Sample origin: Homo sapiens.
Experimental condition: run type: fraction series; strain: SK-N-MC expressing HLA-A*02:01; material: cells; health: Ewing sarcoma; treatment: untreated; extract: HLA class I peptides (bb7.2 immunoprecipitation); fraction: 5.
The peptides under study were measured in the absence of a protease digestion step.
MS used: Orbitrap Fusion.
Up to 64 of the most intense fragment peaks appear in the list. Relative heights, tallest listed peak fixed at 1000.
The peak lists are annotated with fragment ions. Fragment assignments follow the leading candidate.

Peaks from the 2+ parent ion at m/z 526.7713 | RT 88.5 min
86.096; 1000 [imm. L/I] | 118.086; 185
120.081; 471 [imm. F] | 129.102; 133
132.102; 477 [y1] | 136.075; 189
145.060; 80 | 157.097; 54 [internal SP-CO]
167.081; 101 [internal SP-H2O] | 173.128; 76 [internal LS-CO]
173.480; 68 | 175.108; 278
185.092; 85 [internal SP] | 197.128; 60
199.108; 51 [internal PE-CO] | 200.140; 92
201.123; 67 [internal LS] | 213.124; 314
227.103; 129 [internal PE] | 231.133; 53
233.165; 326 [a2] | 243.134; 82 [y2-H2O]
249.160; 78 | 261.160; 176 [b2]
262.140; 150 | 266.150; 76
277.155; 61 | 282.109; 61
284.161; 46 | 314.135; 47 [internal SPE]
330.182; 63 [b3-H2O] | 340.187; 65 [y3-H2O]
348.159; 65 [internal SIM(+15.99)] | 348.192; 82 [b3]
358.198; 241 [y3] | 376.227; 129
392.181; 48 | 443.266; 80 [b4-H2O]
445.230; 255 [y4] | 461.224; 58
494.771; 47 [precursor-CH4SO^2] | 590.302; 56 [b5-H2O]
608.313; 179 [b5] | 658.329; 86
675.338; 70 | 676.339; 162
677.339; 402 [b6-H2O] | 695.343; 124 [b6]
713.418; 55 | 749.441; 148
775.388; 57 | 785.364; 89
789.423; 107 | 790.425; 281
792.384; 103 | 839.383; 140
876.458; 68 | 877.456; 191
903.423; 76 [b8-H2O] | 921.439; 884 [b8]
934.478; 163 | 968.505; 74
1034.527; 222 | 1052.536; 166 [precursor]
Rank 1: FLSIM(+15.99)SPEI
Confidence: very strong, 99%
Could also be: none
PTMs: oxidation on M5; Chemical formula: C48H77N9O15S; Monoisotopic mass: 1051.5260 Da; Precursor error: +2.0 ppm; Intensity explained: 59%; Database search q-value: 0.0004; Protein: Protein capicua homolog (CIC, Q96RK0); Location: 1061-1069; Organism: Homo sapiens; Measured neutral mass: 1051.528 Da; Stretches of unproven order: F1-L2, I4-M5, P7-E8